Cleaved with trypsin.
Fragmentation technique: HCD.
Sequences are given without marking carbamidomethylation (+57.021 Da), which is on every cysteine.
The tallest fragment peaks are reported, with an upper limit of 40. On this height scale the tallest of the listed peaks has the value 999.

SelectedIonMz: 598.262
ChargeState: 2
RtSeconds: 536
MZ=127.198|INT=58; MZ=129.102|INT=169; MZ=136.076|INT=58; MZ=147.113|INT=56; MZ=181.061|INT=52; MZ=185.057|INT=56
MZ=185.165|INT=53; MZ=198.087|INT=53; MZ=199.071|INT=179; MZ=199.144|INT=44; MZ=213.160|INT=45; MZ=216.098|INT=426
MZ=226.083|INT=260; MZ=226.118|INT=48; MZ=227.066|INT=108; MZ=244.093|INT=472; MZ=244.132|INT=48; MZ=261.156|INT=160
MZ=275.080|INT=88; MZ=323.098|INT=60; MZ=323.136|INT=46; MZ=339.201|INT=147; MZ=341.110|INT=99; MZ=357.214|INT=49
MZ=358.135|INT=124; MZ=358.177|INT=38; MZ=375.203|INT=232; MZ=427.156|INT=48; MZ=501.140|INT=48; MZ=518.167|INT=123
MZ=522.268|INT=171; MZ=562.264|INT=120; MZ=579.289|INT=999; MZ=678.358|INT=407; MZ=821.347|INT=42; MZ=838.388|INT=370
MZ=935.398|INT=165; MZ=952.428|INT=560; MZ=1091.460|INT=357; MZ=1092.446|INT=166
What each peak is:
m/z 147.113: y1
m/z 261.156: y2
m/z 375.203: y3
m/z 522.268: y4
m/z 579.289: y5
m/z 678.358: y6
m/z 838.388: y7
m/z 952.428: y8
m/z 244.093: b2
m/z 358.135: b3
m/z 518.167: b4
m/z 129.102: y1-H2O
m/z 244.132: y2-NH3
m/z 358.177: y3-NH3
m/z 562.264: y5-NH3
m/z 935.398: y8-NH3
m/z 226.083: b2-H2O
m/z 227.066: b2-NH3
m/z 341.110: b3-NH3
m/z 501.140: b4-NH3
m/z 216.098: a2
m/z 275.080: internal NC
Best match: NENCVGFNNK 99%
Intensity explained: 77% | Backbone bonds with an ion: 8 of 9 | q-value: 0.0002 | Neutral mass: 1194.509 Da | Order not fixed by the main ion series: N1-E2